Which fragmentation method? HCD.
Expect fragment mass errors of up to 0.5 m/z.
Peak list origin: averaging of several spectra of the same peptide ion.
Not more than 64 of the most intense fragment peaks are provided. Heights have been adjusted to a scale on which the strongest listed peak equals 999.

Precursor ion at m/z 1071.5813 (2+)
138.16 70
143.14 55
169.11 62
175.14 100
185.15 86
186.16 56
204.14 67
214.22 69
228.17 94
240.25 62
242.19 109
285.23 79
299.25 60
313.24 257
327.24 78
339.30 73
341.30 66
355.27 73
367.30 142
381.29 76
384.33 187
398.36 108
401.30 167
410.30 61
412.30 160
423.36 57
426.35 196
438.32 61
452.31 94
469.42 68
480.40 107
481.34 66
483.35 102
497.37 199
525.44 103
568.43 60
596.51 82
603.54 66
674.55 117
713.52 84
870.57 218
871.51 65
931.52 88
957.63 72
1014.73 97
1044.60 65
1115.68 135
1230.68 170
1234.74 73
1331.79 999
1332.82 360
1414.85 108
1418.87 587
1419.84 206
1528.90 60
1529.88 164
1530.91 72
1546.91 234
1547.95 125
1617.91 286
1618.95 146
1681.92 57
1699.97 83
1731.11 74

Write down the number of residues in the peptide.
It has 22 residues.

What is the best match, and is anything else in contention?
VAGLALAQSPYGGSPVASDILR
Chance of being right: 0.99

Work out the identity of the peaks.
y1+ (175.14); y3+ (401.30); y5+ (603.54); y6+ (674.55); y8+ (870.57); y9+ (957.63); y10+ (1014.73); y12+ (1234.74); y13+ (1331.79); y14+ (1418.87); y15+ (1546.91); y16+ (1617.91); y17+ (1731.11); b3+ (228.17); b4+ (341.30); b5+ (412.30); b6+ (525.44); b7+ (596.51); y15-H2O+ (1528.90); y15-NH3+ (1529.88); a2+ (143.14); a4+ (313.24); a6+ (497.37); a7+ (568.43); a5+ or y3-NH3+ (384.33); y8+ M+1 (871.51); y13+ M+1 (1332.82); y14+ M+1 (1419.84); y15-NH3+ M+1 (1530.91); y15+ M+1 (1547.95); y16+ M+1 (1618.95)

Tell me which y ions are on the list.
y1, y3, y5, y6, y8, y9, y10, y12, y13, y14, y15, y16 and y17.

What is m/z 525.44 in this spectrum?
The ion at m/z 525.44 is b6+, corresponding to the first 6 residues (VAGLAL), charge 1+.